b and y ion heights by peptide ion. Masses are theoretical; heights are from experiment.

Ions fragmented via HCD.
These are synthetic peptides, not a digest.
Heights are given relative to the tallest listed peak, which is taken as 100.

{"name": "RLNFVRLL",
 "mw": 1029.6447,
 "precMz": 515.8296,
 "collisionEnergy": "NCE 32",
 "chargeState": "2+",
 "peakList": [[132.10,27,"y(1)"],[245.19,21,"y(2)"],[270.19,6,"b(2)"],[315.69,9,"b(5)++"],[393.74,100,"b(6)++"],[401.29,6,"y(3)"],[450.28,15,"b(7)++"],[500.36,8,"y(4)"],[531.30,50,"b(4)"],[630.37,37,"b(5)"],[647.42,17,"y(5)"],[761.47,46,"y(6)"],[874.55,48,"y(7)"]]}

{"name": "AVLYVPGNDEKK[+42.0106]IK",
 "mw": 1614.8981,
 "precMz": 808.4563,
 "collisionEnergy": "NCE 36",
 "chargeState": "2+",
 "peakList": [[147.11,3,"y(1)"],[171.11,44,"b(2)"],[260.20,2,"y(2)"],[284.20,78,"b(3)"],[447.26,18,"b(4)"],[535.80,21,"y(9)++"],[558.40,13,"y(4)"],[687.44,10,"y(5)"],[802.47,2,"y(6)"],[973.53,9,"y(8)"],[1070.58,100,"y(9)"],[1169.65,11,"y(10)"],[1332.72,5,"y(11)"]]}

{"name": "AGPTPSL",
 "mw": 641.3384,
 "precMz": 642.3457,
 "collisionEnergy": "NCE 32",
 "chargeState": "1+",
 "peakList": [[219.13,7,"y(2)"],[226.12,6,"b(3)"],[316.19,100,"y(3)"],[327.17,12,"b(4)"],[417.23,3,"y(4)"],[424.22,2,"b(5)"],[511.25,2,"b(6)"],[514.29,7,"y(5)"],[571.31,2,"y(6)"]]}

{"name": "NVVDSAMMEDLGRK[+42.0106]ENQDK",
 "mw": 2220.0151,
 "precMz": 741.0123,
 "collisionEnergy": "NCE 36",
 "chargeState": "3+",
 "peakList": [[147.11,54,"y(1)"],[214.12,100,"b(2)"],[262.14,41,"y(2)"],[313.19,22,"b(3)"],[428.21,7,"b(4)"],[504.24,25,"y(4)"],[565.30,29,"y(9)++"],[687.34,23,"y(11)++"],[752.86,29,"y(12)++"],[803.39,8,"y(6)"],[818.38,31,"y(13)++"],[897.41,46,"y(15)++"],[954.92,36,"y(16)++"],[1004.46,26,"y(17)++"],[1016.51,33,"y(8)"],[1129.60,52,"y(9)"],[1244.62,24,"y(10)"],[1373.67,29,"y(11)"],[1504.71,33,"y(12)"]]}

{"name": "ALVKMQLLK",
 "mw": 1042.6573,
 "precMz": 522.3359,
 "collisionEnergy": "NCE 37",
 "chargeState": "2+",
 "peakList": [[147.11,57,"y(1)"],[185.13,100,"b(2)"],[260.20,28,"y(2)"],[284.20,9,"b(3)"],[336.20,4,"b(6)++"],[373.28,16,"y(3)"],[380.74,21,"y(6)++"],[412.29,4,"b(4)"],[430.28,18,"y(7)++"],[486.82,9,"y(8)++"],[501.34,9,"y(4)"],[543.33,11,"b(5)"],[632.38,69,"y(5)"],[671.39,29,"b(6)"],[760.47,71,"y(6)"],[784.47,18,"b(7)"],[859.54,45,"y(7)"],[897.56,2,"b(8)"],[972.63,2,"y(8)"]]}

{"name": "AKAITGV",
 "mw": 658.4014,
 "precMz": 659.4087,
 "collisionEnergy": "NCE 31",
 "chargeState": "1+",
 "peakList": [[175.11,10,"y(2)"],[200.14,92,"b(2)"],[271.18,75,"b(3)"],[276.16,72,"y(3)"],[384.26,100,"b(4)"],[389.24,18,"y(4)"],[460.28,15,"y(5)"],[485.31,46,"b(5)"],[542.33,25,"b(6)"],[588.37,11,"y(6)"]]}

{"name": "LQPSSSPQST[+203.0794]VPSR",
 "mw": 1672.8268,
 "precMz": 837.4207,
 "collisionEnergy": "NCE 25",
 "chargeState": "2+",
 "peakList": [[242.15,42,"b(2)"],[359.20,9,"y(3)"],[426.23,1,"b(4)"],[458.27,2,"y(4)"],[513.27,2,"b(5)"],[600.30,5,"b(6)"],[716.85,100,"y(12)++"],[780.88,1,"y(13)++"],[1074.54,12,"y(8)"],[1161.57,4,"y(9)"],[1248.61,3,"y(10)"],[1335.64,1,"y(11)"],[1432.69,31,"y(12)"]]}

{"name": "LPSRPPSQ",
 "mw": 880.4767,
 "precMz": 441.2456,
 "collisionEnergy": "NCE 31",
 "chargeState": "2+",
 "peakList": [[147.08,13,"y(1)"],[211.14,3,"b(2)"],[384.70,100,"y(7)++"],[428.21,17,"y(4)"],[454.28,4,"b(4)"],[584.32,13,"y(5)"],[671.35,96,"y(6)"],[735.41,3,"b(7)"],[768.40,83,"y(7)"]]}

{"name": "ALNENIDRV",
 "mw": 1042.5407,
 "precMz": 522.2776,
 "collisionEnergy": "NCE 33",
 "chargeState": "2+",
 "peakList": [[118.09,6,"y(1)"],[185.13,24,"b(2)"],[274.19,17,"y(2)"],[299.17,7,"b(3)"],[389.21,22,"y(3)"],[428.21,2,"b(4)"],[430.22,2,"y(7)++"],[502.30,21,"y(4)"],[616.34,47,"y(5)"],[745.38,34,"y(6)"],[859.43,100,"y(7)"],[972.51,2,"y(8)"]]}

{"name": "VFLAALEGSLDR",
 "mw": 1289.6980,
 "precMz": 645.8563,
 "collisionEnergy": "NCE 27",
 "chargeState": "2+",
 "peakList": [[175.12,8,"y(1)"],[247.14,100,"b(2)"],[290.15,5,"y(2)"],[360.23,43,"b(3)"],[395.21,1,"y(7)++"],[403.23,16,"y(3)"],[430.73,2,"y(8)++"],[431.27,17,"b(4)"],[466.25,1,"y(9)++"],[490.26,8,"y(4)"],[502.30,19,"b(5)"],[522.79,11,"y(10)++"],[547.28,53,"y(5)"],[596.32,2,"y(11)++"],[615.39,8,"b(6)"],[676.33,51,"y(6)"],[744.43,4,"b(7)"],[789.41,48,"y(7)"],[860.45,53,"y(8)"],[931.48,54,"y(9)"],[1044.57,37,"y(10)"],[1191.64,3,"y(11)"]]}

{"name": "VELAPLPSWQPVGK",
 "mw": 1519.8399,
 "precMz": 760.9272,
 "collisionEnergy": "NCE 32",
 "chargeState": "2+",
 "peakList": [[147.11,6,"y(1)"],[204.13,11,"y(2)"],[229.12,100,"b(2)"],[342.20,55,"b(3)"],[400.26,39,"y(4)"],[413.24,8,"b(4)"],[449.74,17,"y(8)++"],[506.28,2,"y(9)++"],[510.29,5,"b(5)"],[528.31,4,"y(5)"],[554.81,2,"y(10)++"],[590.33,2,"y(11)++"],[623.38,2,"b(6)"],[714.39,5,"y(6)"],[801.43,4,"y(7)"],[898.48,63,"y(8)"],[1011.56,8,"y(9)"],[1108.61,56,"y(10)"],[1179.65,7,"y(11)"],[1292.74,3,"y(12)"]]}

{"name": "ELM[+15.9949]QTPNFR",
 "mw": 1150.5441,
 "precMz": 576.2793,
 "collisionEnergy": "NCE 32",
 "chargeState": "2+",
 "peakList": [[175.12,8,"y(1)"],[243.13,5,"b(2)"],[267.15,2,"y(4)++"],[322.19,5,"y(2)"],[390.17,4,"b(3)"],[436.23,7,"y(3)"],[455.22,6,"y(7)++"],[533.28,100,"y(4)"],[634.33,40,"y(5)"],[762.39,45,"y(6)"],[909.42,10,"y(7)"]]}